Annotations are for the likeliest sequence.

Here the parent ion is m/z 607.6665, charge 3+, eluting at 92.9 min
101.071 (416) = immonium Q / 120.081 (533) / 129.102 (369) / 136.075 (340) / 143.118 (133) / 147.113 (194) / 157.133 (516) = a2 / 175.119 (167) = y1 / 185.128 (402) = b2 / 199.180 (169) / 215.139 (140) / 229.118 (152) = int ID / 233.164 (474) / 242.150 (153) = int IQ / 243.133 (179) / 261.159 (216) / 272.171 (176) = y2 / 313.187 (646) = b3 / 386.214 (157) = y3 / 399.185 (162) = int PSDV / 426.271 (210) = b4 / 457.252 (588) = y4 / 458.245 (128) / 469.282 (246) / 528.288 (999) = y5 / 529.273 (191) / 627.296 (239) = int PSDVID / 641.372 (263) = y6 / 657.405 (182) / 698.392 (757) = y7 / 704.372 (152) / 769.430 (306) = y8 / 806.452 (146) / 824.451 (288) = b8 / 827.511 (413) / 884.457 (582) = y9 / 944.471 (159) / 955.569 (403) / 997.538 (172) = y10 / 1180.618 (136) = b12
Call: AIQLPSDVIDAGLAANPR (99%)
Modifications: none
Elemental formula: C79H133N23O26
Calculated monoisotopic mass: 1819.9792 Da
Intensity explained: 61%
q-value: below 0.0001
Measured neutral mass: 1819.978 Da
Stretches of unproven order: A1-I2, P5-V8

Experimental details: Proteolysis was carried out with trypsin. Fragment spectra were generated by HCD and measured on Orbitrap Exploris 480.